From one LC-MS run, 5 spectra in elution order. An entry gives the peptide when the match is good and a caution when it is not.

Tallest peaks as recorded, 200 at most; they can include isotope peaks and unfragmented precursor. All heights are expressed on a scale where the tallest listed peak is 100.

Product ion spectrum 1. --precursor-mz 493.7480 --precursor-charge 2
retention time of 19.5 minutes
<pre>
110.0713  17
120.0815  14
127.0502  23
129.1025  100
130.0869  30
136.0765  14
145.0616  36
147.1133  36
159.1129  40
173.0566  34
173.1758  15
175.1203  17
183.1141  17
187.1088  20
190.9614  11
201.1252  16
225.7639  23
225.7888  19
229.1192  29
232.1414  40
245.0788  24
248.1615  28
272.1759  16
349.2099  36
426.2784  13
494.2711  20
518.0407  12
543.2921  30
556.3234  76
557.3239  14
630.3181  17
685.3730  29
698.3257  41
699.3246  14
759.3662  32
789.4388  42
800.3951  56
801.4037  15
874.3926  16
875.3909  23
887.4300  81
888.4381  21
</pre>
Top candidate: VSDEGGGIPR (prob. 0.99)
Molecular formula: C40H67N13O16
Mass error: -1.4 ppm
Bonds covered: 6 of 9
Precursor neutral mass: 985.481 Da
Marked peaks:
y1+: 175.12
y2+: 272.18
y6+: 556.32
y7+: 685.37
y8+: 800.40
y9+: 887.43
b2+: 187.11
a2+: 159.11
y6+ isotope: 557.32
y8+ isotope: 801.40
y9+ isotope: 888.44

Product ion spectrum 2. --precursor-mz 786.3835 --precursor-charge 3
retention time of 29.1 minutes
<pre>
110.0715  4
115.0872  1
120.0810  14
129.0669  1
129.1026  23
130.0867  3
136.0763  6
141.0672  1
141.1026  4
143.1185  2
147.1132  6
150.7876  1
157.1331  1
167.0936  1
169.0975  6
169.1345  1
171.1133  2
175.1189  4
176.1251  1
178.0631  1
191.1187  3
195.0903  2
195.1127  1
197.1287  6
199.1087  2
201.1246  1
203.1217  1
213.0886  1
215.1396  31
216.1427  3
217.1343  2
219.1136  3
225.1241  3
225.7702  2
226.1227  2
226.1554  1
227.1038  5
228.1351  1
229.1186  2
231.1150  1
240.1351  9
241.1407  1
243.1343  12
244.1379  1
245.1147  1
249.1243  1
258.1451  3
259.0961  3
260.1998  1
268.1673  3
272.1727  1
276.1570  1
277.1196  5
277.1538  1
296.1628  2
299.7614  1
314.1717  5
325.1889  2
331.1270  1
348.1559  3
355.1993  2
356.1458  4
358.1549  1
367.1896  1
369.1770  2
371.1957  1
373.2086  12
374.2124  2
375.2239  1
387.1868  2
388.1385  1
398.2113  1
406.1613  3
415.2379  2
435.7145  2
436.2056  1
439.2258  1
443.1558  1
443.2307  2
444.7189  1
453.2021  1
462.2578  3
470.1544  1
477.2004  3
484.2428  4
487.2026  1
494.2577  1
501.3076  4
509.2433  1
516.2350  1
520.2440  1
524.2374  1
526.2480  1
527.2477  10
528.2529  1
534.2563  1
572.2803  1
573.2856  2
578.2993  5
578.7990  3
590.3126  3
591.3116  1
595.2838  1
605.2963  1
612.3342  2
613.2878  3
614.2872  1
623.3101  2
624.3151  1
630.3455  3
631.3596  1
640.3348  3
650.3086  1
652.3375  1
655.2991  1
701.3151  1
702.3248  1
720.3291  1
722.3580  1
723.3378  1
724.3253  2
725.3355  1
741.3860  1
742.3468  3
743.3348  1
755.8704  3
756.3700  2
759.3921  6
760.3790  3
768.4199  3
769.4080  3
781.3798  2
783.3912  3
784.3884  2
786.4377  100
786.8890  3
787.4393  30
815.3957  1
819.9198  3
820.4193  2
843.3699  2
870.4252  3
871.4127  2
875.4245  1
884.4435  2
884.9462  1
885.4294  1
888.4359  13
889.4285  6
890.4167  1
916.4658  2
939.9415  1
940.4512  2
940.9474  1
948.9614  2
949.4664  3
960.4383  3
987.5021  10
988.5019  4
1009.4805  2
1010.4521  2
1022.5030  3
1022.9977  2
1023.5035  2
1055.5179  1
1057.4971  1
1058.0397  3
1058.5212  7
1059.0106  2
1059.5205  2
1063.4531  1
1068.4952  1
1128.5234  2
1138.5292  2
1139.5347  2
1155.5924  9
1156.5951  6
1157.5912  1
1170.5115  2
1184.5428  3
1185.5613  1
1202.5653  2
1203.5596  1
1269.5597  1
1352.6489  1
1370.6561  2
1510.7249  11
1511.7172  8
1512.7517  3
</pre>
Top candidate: ELAFEEKPEEPAVEEEKPEK (prob. 0.99)
Molecular formula: C104H161N23O39
Mass error: -1.5 ppm
Bonds covered: 16 of 19
Precursor neutral mass: 2356.129 Da
Marked peaks:
y1+: 147.11
y2+: 276.16
y3+: 373.21
y4+: 501.31
y5+: 630.35
y6+: 759.39
y7+: 888.44
y7++: 444.72
y8+: 987.50
y8++: 494.26
y10+: 1155.59
y10++: 578.30
y13+: 1510.72
y13++: 755.87
y14++: 819.92
y15++: 884.44
y16++: 948.96
y17++: 1022.50
b2+: 243.13
b3+: 314.17
b10+: 1202.57
b11++: 650.31
b12+: 1370.66
y1-H2O+: 129.10
y1-NH3+: 130.09
y2-H2O+: 258.15
y3-H2O+: 355.20
y5-H2O+: 612.33
y6-H2O+: 741.39
y6-H2O++: 371.20
y7-H2O+: 870.43
y7-NH3+: 871.41
y7-H2O++: 435.71
y7-NH3++: 436.21
y15-H2O++: 875.42
y16-NH3++: 940.45
b2-H2O+: 225.12
b3-H2O+: 296.16
b4-H2O+: 443.23
b5-H2O+: 572.28
b6-H2O+: 701.32
b9-H2O+: 1055.52
b10-H2O+: 1184.54
b12-H2O+: 1352.65
a2+: 215.14
int. PA-CO: 141.10
int. AV-CO: 143.12
int. PA: 169.10
int. AV: 171.11
int. AF-CO: 191.12
int. PE-CO: 199.11
int. VE-CO: 201.12
int. AF: 219.11
int. KP: 226.16
int. PE: 227.10
int. VE: 229.12
int. FE-CO: 249.12
int. PAV: 268.17
int. FE: 277.12
int. AFE: 348.16
int. PEE: 356.15
int. EEK-H2O: 369.18
int. EEK: 387.19
int. EEE: 388.14
int. FEE: 406.16
int. PEEP: 453.20
int. AFEE: 477.20
int. EEKP: 484.24
int. VEEE: 487.20
int. EEEK: 516.24
int. PEEPA: 524.24
int. FEEK: 534.26
int. PEEPAV: 623.31
int. PAVEEE: 655.30
imm. F: 120.08
a2+ isotope: 216.14
b2+ isotope: 244.14
y3+ isotope: 374.21
y10++ isotope: 578.80
int. PEEPAV isotope: 624.32
b6-H2O+ isotope: 702.32
y13++ isotope: 756.37
y14++ isotope: 820.42
y15++ isotope: 884.95
y16-NH3++ isotope: 940.95
y16++ isotope: 949.47
y8+ isotope: 988.50
y17++ isotope: 1023.00
y17++ 2nd isotope: 1023.50
y10+ isotope: 1156.60
y10+ 2nd isotope: 1157.59
b10+ isotope: 1203.56
y13+ isotope: 1511.72

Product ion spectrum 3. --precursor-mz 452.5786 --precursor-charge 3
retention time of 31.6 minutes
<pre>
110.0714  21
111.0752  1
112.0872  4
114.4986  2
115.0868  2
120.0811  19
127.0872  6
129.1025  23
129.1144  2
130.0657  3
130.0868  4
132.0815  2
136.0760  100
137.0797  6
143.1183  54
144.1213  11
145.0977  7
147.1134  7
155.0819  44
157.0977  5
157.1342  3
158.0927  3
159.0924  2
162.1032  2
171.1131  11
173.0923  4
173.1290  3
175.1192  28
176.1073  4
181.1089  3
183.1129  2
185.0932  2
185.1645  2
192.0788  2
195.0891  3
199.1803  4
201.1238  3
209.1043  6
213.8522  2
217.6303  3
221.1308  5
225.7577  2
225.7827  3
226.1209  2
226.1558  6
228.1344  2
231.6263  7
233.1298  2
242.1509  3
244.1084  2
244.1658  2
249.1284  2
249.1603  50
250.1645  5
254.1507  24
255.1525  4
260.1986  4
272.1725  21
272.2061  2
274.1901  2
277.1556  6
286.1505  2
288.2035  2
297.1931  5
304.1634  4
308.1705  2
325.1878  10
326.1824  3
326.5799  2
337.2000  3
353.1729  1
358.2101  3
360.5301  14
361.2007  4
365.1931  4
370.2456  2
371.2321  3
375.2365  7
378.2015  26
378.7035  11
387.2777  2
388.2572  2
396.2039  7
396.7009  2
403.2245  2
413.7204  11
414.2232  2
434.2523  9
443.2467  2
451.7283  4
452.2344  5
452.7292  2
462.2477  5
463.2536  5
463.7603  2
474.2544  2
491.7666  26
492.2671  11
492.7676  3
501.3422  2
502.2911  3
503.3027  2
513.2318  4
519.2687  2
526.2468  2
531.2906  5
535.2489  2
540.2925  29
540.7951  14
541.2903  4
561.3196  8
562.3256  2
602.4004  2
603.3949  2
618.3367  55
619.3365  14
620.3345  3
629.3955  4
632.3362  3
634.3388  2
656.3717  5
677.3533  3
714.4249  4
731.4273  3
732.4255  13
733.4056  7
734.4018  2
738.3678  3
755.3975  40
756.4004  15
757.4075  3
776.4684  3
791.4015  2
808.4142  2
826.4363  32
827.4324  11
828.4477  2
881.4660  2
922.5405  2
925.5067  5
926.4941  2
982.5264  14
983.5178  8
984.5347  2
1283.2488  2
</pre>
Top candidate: IYPGVAHGWTVR (prob. 0.99)
Molecular formula: C64H94N18O15
Mass error: -0.5 ppm
Bonds covered: 10 of 11
Precursor neutral mass: 1354.714 Da
Marked peaks:
y1+: 175.12
y2+: 274.19
y3+: 375.24
y4+: 561.32
y5+: 618.34
y6+: 755.40
y6++: 378.20
y7+: 826.44
y7++: 413.72
y8+: 925.51
y9+: 982.53
y9++: 491.77
y10++: 540.29
y10+++: 360.53
b2+: 277.16
y1-NH3+: 158.09
y3-NH3+: 358.21
y6-NH3+: 738.37
y10-H2O++: 531.29
a2+: 249.16
int. PG-CO: 127.09
int. GV-CO: 129.10
int. VA-CO: 143.12
int. PG: 155.08
int. GV: 157.10
int. VA: 171.11
int. TV-CO: 173.13
int. AH-CO: 181.11
int. TV-H2O: 183.11
int. HG: 195.09
int. TV: 201.12
int. AH: 209.10
int. GVA: 228.13
int. GW: 244.11
int. PGV: 254.15
int. VAH: 308.17
int. PGVA: 325.19
int. GVAH: 365.19
int. PGVAH: 462.25
int. PGVAHG: 519.27
imm. H: 110.07
imm. R-NH3: 112.09
imm. R: 129.11
imm. Y: 136.08
imm. W: 159.09
imm. H isotope: 111.08
imm. Y isotope: 137.08
int. VA-CO isotope: 144.12
a2+ isotope: 250.16
int. PGV isotope: 255.15
y6++ isotope: 378.70
y7++ isotope: 414.22
y9++ isotope: 492.27
y9++ 2nd isotope: 492.77
y10++ isotope: 540.80
y4+ isotope: 562.33
y5+ isotope: 619.34
y5+ 2nd isotope: 620.33
y6+ isotope: 756.40
y6+ 2nd isotope: 757.41
y7+ isotope: 827.43

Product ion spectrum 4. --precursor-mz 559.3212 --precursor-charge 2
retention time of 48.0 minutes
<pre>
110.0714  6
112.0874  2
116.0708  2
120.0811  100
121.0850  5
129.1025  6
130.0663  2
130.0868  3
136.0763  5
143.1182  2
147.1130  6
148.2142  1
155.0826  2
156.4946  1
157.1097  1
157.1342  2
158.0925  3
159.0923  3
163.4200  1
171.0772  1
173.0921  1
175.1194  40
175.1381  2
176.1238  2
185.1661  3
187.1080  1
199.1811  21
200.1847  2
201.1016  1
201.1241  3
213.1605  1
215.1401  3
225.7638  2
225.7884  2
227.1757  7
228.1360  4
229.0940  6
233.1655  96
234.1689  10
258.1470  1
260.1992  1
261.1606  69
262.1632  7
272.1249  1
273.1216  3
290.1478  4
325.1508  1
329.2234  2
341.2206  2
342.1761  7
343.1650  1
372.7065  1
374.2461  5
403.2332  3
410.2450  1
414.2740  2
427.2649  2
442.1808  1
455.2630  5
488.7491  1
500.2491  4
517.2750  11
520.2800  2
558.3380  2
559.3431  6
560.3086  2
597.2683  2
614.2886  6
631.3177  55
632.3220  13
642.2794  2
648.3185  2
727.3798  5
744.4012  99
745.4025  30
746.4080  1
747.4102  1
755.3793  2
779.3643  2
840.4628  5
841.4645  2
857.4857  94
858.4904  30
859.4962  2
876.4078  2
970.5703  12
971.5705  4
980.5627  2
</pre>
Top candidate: FLILNNIDR (prob. 0.99)
Molecular formula: C51H84N14O14
Mass error: -1.2 ppm
Bonds covered: 8 of 8
Precursor neutral mass: 1116.628 Da
Marked peaks:
y1+: 175.12
y2+: 290.15
y3+: 403.23
y4+: 517.28
y5+: 631.32
y6+: 744.40
y6++: 372.71
y7+: 857.49
y8+: 970.57
b2+: 261.16
b3+: 374.25
y1-H2O+: 157.11
y1-NH3+: 158.09
y2-NH3+: 273.12
y4-NH3+: 500.25
y5-NH3+: 614.29
y6-NH3+: 727.38
y7-NH3+: 840.46
a2+: 233.17
int. LI-CO: 199.18
int. LI: 227.18
int. LN: 228.14
int. NN: 229.09
int. ILN: 341.22
int. LNN: 342.18
int. NID: 343.17
int. ILNN: 455.26
imm. R-NH3: 112.09
imm. F: 120.08
imm. F isotope: 121.09
y1+ isotope: 176.12
int. LI-CO isotope: 200.18
a2+ isotope: 234.17
b2+ isotope: 262.16
y5+ isotope: 632.32
y6+ isotope: 745.40
y6+ 2nd isotope: 746.41
y6+ 3rd isotope: 747.41
y7-NH3+ isotope: 841.46
y7+ isotope: 858.49
y7+ 2nd isotope: 859.50
y8+ isotope: 971.57

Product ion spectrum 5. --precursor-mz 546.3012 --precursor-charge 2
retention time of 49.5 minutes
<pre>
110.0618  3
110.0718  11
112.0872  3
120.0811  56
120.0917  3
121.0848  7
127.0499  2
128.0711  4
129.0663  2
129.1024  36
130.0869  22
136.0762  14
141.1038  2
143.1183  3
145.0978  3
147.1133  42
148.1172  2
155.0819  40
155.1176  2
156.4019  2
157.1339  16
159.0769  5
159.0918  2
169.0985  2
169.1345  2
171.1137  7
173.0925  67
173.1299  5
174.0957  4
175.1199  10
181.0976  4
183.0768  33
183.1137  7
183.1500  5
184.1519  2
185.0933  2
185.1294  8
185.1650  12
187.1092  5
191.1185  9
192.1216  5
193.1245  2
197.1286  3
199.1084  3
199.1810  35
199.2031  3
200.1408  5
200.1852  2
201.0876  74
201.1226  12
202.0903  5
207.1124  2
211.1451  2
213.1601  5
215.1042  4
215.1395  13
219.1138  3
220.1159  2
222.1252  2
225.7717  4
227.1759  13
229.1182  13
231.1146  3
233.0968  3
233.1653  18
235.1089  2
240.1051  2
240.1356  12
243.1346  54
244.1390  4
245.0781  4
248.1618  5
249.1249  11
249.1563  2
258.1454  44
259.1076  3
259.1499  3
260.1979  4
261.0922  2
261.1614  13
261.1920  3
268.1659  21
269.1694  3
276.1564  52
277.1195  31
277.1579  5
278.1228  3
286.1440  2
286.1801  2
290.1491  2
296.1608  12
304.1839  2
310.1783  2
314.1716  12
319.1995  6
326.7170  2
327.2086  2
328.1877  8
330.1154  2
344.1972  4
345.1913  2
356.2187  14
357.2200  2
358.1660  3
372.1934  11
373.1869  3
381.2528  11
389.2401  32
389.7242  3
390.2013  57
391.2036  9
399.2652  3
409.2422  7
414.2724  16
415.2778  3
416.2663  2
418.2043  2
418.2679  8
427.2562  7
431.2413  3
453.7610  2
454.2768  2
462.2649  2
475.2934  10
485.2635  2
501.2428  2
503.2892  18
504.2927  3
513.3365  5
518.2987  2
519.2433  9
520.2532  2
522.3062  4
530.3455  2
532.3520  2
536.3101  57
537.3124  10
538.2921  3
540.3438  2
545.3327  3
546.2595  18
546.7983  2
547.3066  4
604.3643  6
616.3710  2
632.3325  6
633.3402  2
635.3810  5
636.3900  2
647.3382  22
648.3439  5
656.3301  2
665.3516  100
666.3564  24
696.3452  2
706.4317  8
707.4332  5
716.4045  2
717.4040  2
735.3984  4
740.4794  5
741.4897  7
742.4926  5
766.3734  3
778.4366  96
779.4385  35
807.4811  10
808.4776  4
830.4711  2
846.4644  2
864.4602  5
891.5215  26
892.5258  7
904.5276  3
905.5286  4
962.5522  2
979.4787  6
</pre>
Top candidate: EAIIEFIEK (prob. 0.65); else EALIEFIEK (prob. 0.35)
The I/L forms fit the peaks equally well.
Precursor neutral mass: 1090.588 Da
Marked peaks for the first candidate:
y1+: 147.11
y2+: 276.16
y3+: 389.24
y4+: 536.31
y5+: 665.35
y6+: 778.44
y6++: 389.72
y7+: 891.52
y8+: 962.55
b2+: 201.09
b3+: 314.17
b4+: 427.26
y1-H2O+: 129.10
y1-NH3+: 130.09
y2-H2O+: 258.15
y4-H2O+: 518.30
y5-H2O+: 647.34
b2-H2O+: 183.08
b3-H2O+: 296.16
b4-H2O+: 409.24
b5-H2O+: 538.29
a2+: 173.09
a3+: 286.18
int. AI-CO: 157.13
int. AI: 185.13
int. II-CO: 199.18
int. IE-CO: 215.14
int. II: 227.18
int. FI-CO: 233.17
int. IE: 243.13
int. EF-CO: 249.12
int. EF-H2O: 259.11
int. FI: 261.16
int. EF: 277.12
int. IIE: 356.22
int. IEF-H2O: 372.19
int. IEF: 390.20
int. IIEF: 503.29
int. EFIE: 519.24
imm. F: 120.08
imm. F isotope: 121.08
y1+ isotope: 148.12
a2+ isotope: 174.10
int. II-CO isotope: 200.19
b2+ isotope: 202.09
int. IE isotope: 244.14
y2-H2O+ isotope: 259.15
y2+ isotope: 277.16
int. EF isotope: 278.12
int. IIE isotope: 357.22
int. IEF isotope: 391.20
int. IIEF isotope: 504.29
y4+ isotope: 537.31
y5-H2O+ isotope: 648.34
y5+ isotope: 666.36
y6+ isotope: 779.44
y7+ isotope: 892.53

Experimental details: Proteolysis: trypsin. The spectra were recorded with HCD fragmentation.